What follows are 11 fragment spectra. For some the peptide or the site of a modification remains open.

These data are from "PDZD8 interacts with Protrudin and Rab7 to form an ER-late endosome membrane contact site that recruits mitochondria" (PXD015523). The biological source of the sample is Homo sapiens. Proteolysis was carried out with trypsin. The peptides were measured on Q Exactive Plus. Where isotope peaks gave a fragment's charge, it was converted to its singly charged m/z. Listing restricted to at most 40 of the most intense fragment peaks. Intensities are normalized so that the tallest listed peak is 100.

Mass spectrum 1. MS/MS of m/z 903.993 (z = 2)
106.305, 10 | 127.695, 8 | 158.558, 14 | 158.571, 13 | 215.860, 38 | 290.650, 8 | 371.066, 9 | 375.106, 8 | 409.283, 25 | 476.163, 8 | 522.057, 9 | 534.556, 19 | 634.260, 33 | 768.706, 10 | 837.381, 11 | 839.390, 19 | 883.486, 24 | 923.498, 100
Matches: not identified
Precursor neutral mass: 1805.971 Da

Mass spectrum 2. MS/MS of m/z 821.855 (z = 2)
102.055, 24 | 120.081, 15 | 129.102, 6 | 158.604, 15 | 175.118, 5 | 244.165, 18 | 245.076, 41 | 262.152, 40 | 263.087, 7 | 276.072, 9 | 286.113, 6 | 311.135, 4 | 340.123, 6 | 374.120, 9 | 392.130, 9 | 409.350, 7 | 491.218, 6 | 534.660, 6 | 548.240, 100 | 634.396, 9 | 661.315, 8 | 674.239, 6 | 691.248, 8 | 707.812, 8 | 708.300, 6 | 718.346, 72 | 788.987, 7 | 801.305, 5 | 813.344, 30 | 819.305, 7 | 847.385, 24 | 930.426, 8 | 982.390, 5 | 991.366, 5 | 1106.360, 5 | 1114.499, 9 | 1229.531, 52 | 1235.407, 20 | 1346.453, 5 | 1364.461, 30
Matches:
1. GGGGGQDN[-17.0265]GLEGLGNDSR (70%)
Precursor neutral mass: 1641.695 Da
Fragment assignments: y1 (175.118), y2 (262.152), y4 (491.218), y5 (548.240), y6 (661.315), y7 (718.346), y8 (847.385), y11 (1114.499), y12 (1229.531), y14^2 (707.812), b5 (286.113), b12 (982.390), prec-NH3^2 (813.344), Imm-E (102.055)

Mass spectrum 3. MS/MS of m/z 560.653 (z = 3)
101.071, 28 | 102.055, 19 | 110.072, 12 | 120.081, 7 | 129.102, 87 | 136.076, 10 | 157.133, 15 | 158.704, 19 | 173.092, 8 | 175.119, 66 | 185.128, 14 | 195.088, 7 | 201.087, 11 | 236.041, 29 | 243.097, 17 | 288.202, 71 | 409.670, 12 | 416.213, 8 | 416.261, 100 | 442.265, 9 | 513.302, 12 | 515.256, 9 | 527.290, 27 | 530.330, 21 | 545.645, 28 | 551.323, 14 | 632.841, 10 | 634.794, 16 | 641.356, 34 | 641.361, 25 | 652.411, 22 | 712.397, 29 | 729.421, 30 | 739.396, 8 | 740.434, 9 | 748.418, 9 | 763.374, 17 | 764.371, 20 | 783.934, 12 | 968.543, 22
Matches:
1. KIAEAQAKLAEE[-18.0106]QLR (80%)
2. KIAEAQAKLAE[-18.0106]EQLR (5%)
The peaks do not settle the modification site.
Species: Homo sapiens
Precursor neutral mass: 1678.937 Da
Fragment assignments for the leading candidate: y1 (175.119), y2 (288.202), y3 (416.261), y4 (527.290), y8 (968.543), b4 (442.265), b5 (513.302), b6 (641.361), b7 (712.397), b12^2 (632.841), internal IA-CO (157.133), internal AE-CO (173.092), internal IA (185.128), internal AE (201.087), Imm-Q (101.071), Imm-E (102.055)

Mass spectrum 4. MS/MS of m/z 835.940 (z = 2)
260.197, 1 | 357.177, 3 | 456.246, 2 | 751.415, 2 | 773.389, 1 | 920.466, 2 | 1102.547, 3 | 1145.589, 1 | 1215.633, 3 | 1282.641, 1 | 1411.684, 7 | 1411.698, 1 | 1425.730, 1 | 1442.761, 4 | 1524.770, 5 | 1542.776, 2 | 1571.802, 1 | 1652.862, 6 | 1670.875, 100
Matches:
1. VEQVLSLEPQHELK and a sodium ion in place of a proton (+21.982 Da), position not fixed by the fragments (90%)
Species: Homo sapiens
Precursor neutral mass: 1669.865 Da
Fragment assignments: y2 (260.197), y6 (751.415), y9 (1102.547), y10 (1215.633), y12 (1442.761), y13 (1571.802), b3 (357.177), b4 (456.246), b8 (920.466), b10 (1145.589), b11 (1282.641), b12 (1411.684), b13 (1524.770), y12-NH3 (1425.730), prec (1670.875)

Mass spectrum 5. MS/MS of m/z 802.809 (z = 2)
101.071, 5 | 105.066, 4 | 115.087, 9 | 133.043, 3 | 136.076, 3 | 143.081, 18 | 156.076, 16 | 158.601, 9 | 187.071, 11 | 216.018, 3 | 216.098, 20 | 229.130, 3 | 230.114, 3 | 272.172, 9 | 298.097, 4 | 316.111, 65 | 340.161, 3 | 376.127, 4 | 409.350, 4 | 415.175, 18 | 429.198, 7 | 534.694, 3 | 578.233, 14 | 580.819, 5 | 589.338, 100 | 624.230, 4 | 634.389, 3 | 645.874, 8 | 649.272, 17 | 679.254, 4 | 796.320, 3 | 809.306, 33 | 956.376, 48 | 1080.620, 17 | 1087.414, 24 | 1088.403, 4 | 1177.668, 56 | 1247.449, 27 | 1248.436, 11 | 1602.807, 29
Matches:
1. AASQC[+57.0215]MFC[+57.0215]AYVC[+57.0215]H (99%)
Matched intensity: 54%
Species: Homo sapiens
Precursor neutral mass: 1603.603 Da
Fragment assignments: y1 (156.076), y2 (316.111), y3 (415.175), y4 (578.233), y5 (649.272), y6 (809.306), y7 (956.376), y8 (1087.414), y9 (1247.449), y9^2 (624.230), b2 (143.081), b3 (230.114), b7 (796.320), y2-H2O (298.097), b4-H2O (340.161), a2 (115.087), internal SQ (216.098), internal SQC[+57.0215] (376.127), Imm-Q (101.071), Imm-C(cam) (133.043), Imm-Y (136.076)

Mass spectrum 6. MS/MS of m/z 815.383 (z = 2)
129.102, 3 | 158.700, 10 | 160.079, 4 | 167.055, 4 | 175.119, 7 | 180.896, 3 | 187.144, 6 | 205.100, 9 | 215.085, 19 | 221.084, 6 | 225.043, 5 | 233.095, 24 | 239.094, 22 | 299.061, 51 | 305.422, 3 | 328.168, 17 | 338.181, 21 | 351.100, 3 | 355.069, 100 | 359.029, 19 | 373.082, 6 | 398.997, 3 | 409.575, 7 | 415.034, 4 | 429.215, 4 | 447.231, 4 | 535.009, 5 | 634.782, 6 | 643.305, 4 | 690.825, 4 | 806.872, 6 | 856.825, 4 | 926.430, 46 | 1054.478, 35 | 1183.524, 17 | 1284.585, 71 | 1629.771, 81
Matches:
1. MTITEQKYE[-18.0106]GEYR (45%)
2. MTITEQKYEGE[-18.0106]YR (45%)
The peaks do not settle the modification site.
Species: Homo sapiens
Precursor neutral mass: 1628.751 Da
Fragment assignments for the leading candidate: y1 (175.119), y2 (338.181), y7 (926.430), y8 (1054.478), y9 (1183.524), y10 (1284.585), b2 (233.095), b4 (447.231), y11-NH3^2 (690.825), b2-H2O (215.085), b3-H2O (328.168), b4-H2O (429.215), a2 (205.100), prec-NH3^2 (806.872)

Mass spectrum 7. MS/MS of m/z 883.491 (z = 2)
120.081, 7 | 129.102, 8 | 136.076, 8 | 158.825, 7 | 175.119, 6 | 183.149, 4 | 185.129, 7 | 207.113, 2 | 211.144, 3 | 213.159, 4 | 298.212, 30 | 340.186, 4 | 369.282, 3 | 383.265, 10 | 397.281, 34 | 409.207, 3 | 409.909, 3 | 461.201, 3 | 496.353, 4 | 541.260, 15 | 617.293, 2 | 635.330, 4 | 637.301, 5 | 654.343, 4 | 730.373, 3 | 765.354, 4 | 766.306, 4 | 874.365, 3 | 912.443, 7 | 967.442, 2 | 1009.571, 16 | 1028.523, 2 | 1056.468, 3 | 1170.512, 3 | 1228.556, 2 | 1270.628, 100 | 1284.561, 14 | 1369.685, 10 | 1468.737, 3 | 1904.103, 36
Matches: unassigned
Precursor neutral mass: 1764.967 Da

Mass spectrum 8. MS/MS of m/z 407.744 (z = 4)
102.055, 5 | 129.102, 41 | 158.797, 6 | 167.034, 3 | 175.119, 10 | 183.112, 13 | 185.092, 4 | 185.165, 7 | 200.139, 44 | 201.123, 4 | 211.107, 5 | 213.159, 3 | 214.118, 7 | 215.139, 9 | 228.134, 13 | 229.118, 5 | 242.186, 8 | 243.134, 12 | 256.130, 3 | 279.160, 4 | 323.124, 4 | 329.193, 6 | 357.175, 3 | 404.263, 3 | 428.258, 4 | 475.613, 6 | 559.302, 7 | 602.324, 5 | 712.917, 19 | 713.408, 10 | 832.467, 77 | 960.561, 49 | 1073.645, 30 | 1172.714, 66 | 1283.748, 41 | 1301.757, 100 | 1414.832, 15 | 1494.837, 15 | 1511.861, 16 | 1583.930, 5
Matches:
1. VNLEVIKPW[+31.9898]ITKR (85%)
Matched intensity: 77%
Species: Homo sapiens
Precursor neutral mass: 1626.947 Da
Fragment assignments: y1 (175.119), y3 (404.263), y6 (832.467), y7 (960.561), y8 (1073.645), y9 (1172.714), y10 (1301.757), y11 (1414.832), b2 (214.118), y10-H2O (1283.748), y12-NH3 (1511.861), internal VI-CO (185.165), internal NL-CO (200.139), internal EV-CO (201.123), internal EV-H2O (211.107), internal VI (213.159), internal IT (215.139), internal NL (228.134), internal EV (229.118), internal IK (242.186), internal LE (243.134), internal NLE (357.175), Imm-E (102.055)

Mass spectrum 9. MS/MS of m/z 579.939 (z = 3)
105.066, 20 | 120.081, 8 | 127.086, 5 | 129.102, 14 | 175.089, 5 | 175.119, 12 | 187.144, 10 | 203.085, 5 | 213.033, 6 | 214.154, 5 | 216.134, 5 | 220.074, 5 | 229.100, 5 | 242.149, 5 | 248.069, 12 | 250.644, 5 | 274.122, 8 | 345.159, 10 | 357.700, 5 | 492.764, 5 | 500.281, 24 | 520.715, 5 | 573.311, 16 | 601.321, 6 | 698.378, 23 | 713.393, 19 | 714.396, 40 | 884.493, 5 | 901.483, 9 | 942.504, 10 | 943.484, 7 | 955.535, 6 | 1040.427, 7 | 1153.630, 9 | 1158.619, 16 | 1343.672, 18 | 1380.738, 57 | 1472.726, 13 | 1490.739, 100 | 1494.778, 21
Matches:
1. SC[+57.0215]FSRPSMSPTPLDR (80%)
Precursor neutral mass: 1736.795 Da
Fragment assignments: y1 (175.119), y4 (500.281), y4^2 (250.644), y6 (698.378), y12 (1343.672), y13 (1490.739), b2 (248.069), b9 (1040.427), b9^2 (520.715), y13-H2O (1472.726), a2 (220.074), Imm-F (120.081)

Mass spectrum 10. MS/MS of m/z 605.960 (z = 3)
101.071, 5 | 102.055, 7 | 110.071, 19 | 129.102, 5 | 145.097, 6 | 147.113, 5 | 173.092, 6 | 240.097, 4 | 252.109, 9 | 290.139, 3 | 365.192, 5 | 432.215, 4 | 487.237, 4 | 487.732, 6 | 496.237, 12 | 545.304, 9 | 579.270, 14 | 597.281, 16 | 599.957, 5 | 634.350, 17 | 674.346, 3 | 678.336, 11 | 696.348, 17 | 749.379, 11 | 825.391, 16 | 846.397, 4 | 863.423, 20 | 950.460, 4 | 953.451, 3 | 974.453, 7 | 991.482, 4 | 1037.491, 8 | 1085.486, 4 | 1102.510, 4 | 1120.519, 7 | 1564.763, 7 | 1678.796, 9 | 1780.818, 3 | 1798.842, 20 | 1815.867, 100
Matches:
1. HNLMTVEQNN[+0.9840]GSSQKK (98%)
Matched intensity: 84%
Species: Homo sapiens
Precursor neutral mass: 1814.858 Da
Fragment assignments: y1 (147.113), y6 (634.350), y7 (749.379), y8 (863.423), y8^2 (432.215), y9 (991.482), y10 (1120.519), y14 (1564.763), y15 (1678.796), b2 (252.109), b3 (365.192), b4 (496.237), b5 (597.281), b6 (696.348), b7 (825.391), b8 (953.451), y1-H2O (129.102), y8-NH3 (846.397), y9-NH3 (974.453), y9-H2O^2 (487.237), y9-NH3^2 (487.732), y10-H2O (1102.510), b5-H2O (579.270), b5-H2O^2 (290.139), b6-H2O (678.336), prec-H2O^3 (599.957), prec (1815.867), Imm-Q (101.071), Imm-E (102.055), Imm-H (110.071)

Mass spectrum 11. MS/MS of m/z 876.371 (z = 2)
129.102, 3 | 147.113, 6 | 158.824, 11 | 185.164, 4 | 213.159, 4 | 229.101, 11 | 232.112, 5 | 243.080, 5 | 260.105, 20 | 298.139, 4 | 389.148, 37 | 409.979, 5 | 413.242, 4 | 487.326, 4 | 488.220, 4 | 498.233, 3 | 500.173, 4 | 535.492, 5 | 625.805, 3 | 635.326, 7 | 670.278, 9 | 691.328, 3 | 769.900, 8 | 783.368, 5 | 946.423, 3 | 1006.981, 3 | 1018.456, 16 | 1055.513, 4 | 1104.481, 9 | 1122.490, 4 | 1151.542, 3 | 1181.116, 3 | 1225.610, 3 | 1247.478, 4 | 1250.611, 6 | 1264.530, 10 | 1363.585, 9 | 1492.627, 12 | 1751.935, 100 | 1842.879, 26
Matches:
1. VC[+57.0215]EVC[+57.0215]SAYLGLHDND (99%)
Matched intensity: 33%
Precursor neutral mass: 1750.727 Da
Fragment assignments: y4 (500.173), y6 (670.278), y7 (783.368), y8 (946.423), y10 (1104.481), y11 (1264.530), y12 (1363.585), y13 (1492.627), b2 (260.105), b3 (389.148), b4 (488.220), y11-NH3 (1247.478), a2 (232.112)